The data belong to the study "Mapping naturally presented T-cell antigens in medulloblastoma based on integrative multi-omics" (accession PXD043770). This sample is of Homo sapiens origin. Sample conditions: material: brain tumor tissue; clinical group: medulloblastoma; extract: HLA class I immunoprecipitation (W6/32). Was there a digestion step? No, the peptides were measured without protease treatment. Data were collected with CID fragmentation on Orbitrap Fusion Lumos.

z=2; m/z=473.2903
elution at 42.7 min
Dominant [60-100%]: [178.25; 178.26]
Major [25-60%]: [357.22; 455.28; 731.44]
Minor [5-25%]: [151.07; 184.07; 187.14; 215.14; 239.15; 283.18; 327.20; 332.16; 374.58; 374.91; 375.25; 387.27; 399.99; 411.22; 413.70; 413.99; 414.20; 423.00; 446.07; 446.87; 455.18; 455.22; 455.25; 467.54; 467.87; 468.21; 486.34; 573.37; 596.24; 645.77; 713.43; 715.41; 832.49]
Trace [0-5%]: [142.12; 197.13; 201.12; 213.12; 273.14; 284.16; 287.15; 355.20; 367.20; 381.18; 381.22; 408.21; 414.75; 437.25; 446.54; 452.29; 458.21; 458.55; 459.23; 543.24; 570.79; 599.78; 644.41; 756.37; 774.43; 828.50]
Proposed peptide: ITSASVRLV (prob. 0.99)
Modifications: none
Calculated mass: 944.5655 Da
Protein match: DNA damage-binding protein 1 (DDB1, Q16531)
Assigned peaks: 187.14 a2, 197.13 b2-H2O, 215.14 b2, 284.16 b3-H2O, 355.20 b4-H2O, 357.22 y7-H2O++, 387.27 y3, 414.75 b8++, 486.34 y4, 573.37 y5, 644.41 y6, 713.43 y7-H2O, 715.41 b7, 731.44 y7, 828.50 b8, 832.49 y8